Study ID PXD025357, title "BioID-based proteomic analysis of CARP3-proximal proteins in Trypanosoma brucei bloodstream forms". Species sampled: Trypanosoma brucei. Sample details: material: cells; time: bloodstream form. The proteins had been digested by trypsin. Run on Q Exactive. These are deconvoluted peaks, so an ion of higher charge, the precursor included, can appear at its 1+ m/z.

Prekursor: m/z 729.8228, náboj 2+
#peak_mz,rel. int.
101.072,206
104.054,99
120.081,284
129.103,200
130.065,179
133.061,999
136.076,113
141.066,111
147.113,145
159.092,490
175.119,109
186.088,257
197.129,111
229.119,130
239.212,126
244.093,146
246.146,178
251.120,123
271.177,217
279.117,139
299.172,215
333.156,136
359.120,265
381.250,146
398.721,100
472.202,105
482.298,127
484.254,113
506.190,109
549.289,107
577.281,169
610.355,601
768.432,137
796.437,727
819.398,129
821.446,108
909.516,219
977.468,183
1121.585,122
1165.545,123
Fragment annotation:
- y1 +N, 133.06
- y2 +L, 246.15
- b3 +GGA, 186.09
- b4 +L, 299.17
- b6 +FM, 577.28
- y2-17, 229.12
- y4-17, 472.20
- a4, 271.18
- a6, 549.29
- DDQ internal, 359.12
- FDDQ internal, 506.19
- immonium Q, 101.07
- immonium M, 104.05
- immonium F, 120.08
Best candidate: GGALFMMFDDQLN
Posterior probability: 90%
Next best: none
Formula: C64H95N15O20S2
Calculated monoisotopic mass: 1457.6319 Da
Mass error: -0.6 ppm
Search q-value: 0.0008
From protein: Sodium stibogluconate resistance protein (Tb07.27E10.660, Q57ZF5)
Location: 486-498
Species: Trypanosoma brucei
Precursor neutral mass: 1457.631 Da
Residues whose order the peaks leave open: G1-A3, F5-M6, M7-Q11